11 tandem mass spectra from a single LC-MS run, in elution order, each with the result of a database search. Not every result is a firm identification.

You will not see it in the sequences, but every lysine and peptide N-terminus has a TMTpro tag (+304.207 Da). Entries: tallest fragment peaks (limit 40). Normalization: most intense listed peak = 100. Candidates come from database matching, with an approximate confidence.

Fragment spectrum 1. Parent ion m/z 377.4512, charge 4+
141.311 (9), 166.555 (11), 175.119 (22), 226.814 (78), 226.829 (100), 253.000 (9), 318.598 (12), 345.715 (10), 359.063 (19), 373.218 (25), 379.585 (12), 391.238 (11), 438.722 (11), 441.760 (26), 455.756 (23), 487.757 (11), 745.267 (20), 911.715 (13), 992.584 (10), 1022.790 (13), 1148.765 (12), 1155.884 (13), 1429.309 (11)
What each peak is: none made
Sequence: no confident match

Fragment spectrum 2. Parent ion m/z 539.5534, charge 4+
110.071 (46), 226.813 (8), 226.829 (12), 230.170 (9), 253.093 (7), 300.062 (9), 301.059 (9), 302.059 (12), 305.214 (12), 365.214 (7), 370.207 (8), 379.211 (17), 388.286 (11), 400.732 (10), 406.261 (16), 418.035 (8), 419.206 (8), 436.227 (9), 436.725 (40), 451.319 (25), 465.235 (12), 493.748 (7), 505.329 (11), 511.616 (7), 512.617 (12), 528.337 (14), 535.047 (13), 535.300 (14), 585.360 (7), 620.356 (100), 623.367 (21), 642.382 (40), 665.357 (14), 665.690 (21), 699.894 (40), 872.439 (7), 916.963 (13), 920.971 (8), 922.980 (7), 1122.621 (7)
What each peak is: none made
Sequence: unidentified

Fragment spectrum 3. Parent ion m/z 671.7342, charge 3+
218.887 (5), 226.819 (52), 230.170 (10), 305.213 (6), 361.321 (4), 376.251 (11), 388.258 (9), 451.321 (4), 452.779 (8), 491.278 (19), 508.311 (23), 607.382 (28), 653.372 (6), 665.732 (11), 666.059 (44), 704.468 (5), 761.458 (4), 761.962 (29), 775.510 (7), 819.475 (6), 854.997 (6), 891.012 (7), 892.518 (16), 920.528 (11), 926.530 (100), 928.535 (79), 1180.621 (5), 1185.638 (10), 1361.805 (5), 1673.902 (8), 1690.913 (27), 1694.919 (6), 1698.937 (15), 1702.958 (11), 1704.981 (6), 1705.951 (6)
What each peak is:
704.468 → y3
775.510 → y4
388.258 → y4^2
452.779 → y5^2
761.962 → y8^2
508.311 → y8^3
819.475 → y9^2
376.251 → b1
491.278 → b2
665.732 → parent-H2O^3
666.059 → parent-NH3^3
305.213 → intact tag
Sequence: ADGKEEAPKR
ID confidence: probable, 85%
Elemental formula: C69[13C]21H152N18[15N]6O26; Error: -1.4 ppm; Matched intensity: 29%; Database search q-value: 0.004; Species: Bdellovibrio bacteriovorus

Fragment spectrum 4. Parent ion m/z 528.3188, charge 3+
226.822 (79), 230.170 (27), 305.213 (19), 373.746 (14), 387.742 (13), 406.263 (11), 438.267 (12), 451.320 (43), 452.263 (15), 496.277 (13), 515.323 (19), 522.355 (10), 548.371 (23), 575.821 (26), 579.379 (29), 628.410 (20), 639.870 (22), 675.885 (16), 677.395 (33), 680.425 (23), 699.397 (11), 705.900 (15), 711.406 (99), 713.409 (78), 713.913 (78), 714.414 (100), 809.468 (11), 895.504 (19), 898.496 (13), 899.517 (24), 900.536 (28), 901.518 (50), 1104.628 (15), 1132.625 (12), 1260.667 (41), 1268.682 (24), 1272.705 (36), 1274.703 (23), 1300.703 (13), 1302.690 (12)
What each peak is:
451.320 → y1
522.355 → y2
579.379 → y3
680.425 → y4
809.468 → y5
387.742 → b4^2
452.263 → b5^2
1132.625 → b8
1104.628 → y8-H2O
515.323 → b2-NH3
628.410 → b3-NH3
305.213 → intact tag
Sequence: RALEETGAK
ID confidence: probable, 90%
Elemental formula: C56[13C]14H121N15[15N]4O21; Error: +0.6 ppm; Matched intensity: 20%; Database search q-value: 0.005; Species: Bdellovibrio bacteriovorus

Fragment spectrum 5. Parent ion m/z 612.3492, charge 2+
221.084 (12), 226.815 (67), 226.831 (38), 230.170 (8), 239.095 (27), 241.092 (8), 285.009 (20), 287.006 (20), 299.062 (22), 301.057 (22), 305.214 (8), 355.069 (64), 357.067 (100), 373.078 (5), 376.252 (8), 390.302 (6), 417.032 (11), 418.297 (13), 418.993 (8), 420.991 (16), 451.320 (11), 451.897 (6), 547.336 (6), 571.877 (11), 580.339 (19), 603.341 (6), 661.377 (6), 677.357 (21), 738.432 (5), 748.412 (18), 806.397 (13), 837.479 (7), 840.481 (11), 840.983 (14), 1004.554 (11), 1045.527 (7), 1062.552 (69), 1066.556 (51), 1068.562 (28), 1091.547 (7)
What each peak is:
677.357 → y7
806.397 → y8
418.297 → b1
547.336 → b2
661.377 → b4
748.412 → b5
390.302 → a1
603.341 → parent-H2O^2
305.214 → intact tag
Sequence: IEGGSLSTR
ID confidence: likely, 70%

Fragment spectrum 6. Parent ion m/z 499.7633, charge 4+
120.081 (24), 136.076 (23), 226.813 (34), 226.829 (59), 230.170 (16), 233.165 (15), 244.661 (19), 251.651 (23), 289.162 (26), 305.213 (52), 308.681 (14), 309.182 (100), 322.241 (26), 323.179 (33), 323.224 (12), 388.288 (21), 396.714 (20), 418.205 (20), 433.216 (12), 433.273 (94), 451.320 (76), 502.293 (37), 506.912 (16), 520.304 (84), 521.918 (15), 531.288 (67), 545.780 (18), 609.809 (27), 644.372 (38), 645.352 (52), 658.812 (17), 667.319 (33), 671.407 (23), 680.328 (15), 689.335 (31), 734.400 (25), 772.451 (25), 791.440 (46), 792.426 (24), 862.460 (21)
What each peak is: none made
Sequence: not identified

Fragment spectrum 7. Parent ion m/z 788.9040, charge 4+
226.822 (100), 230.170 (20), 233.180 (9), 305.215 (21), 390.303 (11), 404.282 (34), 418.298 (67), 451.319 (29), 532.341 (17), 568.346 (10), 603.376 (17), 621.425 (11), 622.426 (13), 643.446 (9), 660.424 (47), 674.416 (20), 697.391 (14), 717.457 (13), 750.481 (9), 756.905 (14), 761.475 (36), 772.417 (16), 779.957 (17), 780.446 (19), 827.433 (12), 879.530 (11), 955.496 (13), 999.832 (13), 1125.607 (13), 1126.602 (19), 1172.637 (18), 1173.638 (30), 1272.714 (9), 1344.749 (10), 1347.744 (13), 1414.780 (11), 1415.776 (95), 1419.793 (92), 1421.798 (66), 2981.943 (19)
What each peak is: none made
Sequence: none found

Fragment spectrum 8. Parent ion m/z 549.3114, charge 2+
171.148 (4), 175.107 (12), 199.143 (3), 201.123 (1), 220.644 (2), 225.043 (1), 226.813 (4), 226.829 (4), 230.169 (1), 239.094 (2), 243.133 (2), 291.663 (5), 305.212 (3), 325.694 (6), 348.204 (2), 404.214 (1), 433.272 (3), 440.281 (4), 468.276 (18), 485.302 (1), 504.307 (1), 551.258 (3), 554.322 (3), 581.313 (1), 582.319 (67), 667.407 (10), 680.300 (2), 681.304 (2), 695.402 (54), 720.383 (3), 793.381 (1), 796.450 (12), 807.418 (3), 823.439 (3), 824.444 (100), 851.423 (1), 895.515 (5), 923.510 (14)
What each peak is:
175.107 → y2
468.276 → b1
582.319 → b2
695.402 → b3
824.444 → b4
923.510 → b5
807.418 → b4-NH3
440.281 → a1
554.322 → a2
667.407 → a3
796.450 → a4
895.515 → a5
171.148 → internal-VV-CO
199.143 → internal-VV
243.133 → internal-LE
305.212 → intact tag
Sequence: YNLEVVG
ID confidence: possible, 50%
Probably co-isolated: QAESMLESMASR (3+), giving b2 504.307, y5 551.258, y6 680.300, b4 720.383, y7 793.381, b5 851.423

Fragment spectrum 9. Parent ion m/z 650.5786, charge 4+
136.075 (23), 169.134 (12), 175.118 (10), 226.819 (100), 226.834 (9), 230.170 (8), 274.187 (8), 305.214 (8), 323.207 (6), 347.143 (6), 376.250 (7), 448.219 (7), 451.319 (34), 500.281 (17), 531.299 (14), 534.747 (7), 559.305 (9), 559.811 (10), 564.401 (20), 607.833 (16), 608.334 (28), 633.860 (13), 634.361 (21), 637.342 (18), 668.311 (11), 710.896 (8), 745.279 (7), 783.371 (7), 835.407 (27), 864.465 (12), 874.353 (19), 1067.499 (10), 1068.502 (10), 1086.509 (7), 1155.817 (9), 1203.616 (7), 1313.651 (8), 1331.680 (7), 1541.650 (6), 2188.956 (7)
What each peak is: none made
Sequence: no peptide assigned

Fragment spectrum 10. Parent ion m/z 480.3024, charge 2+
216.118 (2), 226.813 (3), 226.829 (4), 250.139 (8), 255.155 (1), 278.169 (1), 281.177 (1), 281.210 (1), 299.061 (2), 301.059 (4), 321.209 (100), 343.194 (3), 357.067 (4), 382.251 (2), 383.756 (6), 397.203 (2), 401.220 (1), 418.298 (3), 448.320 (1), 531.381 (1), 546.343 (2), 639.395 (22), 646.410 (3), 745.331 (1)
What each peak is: none made
Sequence: no confident match

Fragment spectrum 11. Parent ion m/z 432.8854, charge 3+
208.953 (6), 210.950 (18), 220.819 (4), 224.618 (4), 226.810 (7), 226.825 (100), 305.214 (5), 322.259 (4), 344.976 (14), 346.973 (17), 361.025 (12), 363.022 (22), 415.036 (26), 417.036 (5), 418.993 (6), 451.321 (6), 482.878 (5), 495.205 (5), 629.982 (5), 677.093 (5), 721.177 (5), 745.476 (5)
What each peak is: none made
Sequence: not identified

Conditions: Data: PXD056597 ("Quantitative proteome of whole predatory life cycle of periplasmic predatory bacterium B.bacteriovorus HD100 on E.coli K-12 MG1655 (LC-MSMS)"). This sample is of Bdellovibrio bacteriovorus HD100 origin. Recorded for this sample: strain: HD100 and K-12 MG1655; material: cell pellet; genotype: wild type; medium: Ca/HEPES buffer. The enzyme used for digestion was trypsin. Instrument | Orbitrap Fusion Lumos.